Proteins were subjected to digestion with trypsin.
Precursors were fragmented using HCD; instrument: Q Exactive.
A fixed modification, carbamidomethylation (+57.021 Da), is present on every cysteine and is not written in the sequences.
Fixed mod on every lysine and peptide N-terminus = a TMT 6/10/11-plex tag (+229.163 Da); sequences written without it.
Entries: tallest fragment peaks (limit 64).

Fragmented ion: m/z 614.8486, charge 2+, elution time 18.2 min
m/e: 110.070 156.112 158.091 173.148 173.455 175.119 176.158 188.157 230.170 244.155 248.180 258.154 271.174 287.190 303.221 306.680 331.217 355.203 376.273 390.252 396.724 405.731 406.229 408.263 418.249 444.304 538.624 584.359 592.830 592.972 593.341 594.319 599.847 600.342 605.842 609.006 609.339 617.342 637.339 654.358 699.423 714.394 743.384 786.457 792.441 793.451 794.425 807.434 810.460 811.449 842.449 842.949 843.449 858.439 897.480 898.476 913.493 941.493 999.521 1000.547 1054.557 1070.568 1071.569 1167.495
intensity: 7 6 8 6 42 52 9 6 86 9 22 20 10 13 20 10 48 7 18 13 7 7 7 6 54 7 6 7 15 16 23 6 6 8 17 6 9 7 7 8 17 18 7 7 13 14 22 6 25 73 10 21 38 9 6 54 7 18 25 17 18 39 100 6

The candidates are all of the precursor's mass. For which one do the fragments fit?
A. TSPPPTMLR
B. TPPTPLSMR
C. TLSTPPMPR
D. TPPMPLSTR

A fits best. Ion types: b and y; matched: 10 for A, 3 for B, 4 for C and 3 for D.

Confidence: 99%
Ion assignments:
158.091,y1-NH3
175.119,y1
230.170,whole tag
271.174,y2-NH3
303.221,a1
331.217,b1
390.252,a2
406.229,y7++
418.249,b2
605.842,precursor-H2O++
617.342,y5
637.339,int. PPPTML
714.394,y6
792.441,b6-H2O
794.425,y7-NH3
810.460,b6
811.449,y7
898.476,y8
913.493,a7
941.493,b7